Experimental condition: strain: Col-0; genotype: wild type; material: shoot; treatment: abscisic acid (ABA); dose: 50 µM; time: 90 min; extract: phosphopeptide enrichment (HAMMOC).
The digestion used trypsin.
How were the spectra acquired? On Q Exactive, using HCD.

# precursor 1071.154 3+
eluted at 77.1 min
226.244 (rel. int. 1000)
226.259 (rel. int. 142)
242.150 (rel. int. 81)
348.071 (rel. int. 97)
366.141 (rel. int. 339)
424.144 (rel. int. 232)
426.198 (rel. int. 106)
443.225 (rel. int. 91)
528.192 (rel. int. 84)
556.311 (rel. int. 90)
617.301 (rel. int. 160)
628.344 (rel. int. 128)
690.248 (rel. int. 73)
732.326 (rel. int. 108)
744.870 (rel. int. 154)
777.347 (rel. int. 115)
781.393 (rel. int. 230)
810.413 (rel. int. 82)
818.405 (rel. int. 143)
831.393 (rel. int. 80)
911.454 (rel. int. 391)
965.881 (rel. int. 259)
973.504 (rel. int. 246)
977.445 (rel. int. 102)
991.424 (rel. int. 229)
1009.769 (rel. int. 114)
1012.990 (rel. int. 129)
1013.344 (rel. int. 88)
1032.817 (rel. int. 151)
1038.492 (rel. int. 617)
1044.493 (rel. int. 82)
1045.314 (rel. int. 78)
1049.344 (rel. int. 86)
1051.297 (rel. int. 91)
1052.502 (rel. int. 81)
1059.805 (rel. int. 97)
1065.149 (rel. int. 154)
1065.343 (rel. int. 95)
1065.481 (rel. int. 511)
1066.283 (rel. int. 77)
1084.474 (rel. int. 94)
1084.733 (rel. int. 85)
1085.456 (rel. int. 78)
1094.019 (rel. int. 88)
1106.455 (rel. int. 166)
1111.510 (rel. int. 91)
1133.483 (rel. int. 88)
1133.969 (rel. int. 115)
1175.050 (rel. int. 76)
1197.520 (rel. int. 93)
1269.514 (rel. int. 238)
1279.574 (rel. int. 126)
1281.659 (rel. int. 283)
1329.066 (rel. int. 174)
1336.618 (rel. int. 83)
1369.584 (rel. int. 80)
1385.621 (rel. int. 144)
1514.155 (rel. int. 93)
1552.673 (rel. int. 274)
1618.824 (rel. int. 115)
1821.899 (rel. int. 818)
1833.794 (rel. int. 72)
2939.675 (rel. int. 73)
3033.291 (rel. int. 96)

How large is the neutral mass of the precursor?
3210.440 Da = 3 × (m/z − 1.00728).

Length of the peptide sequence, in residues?
It has 28 residues.

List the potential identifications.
{"AIGSNIFDKPTHPNS[+79.9663]PSVYDC[+57.0215]VDNEAQR": "fairly high, 90%"}

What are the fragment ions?
617.301 y5+ | 732.326 y6+ | 831.393 y7+ | 991.424 y8+ | 1106.455 y9+ | 1269.514 y10+ | 1552.673 y13+ | 965.881 y16++ | 1133.483 y19++ | 1197.520 y20++ | 1514.155 y26++ | 1009.769 y26+++ | 242.150 b3+ | 443.225 b5+ | 556.311 b6+ | 818.405 b8+ | 1281.659 b12+ | 1084.474 y19-H3PO4++ | 1279.574 y22-H3PO4++ | 426.198 b5-NH3+ | 781.393 b15-H3PO4++ | 1044.493 b19-H2O++ | 1038.492 prec-H3PO4+++ | 1065.149 prec-H2O+++ | 1065.481 prec-NH3+++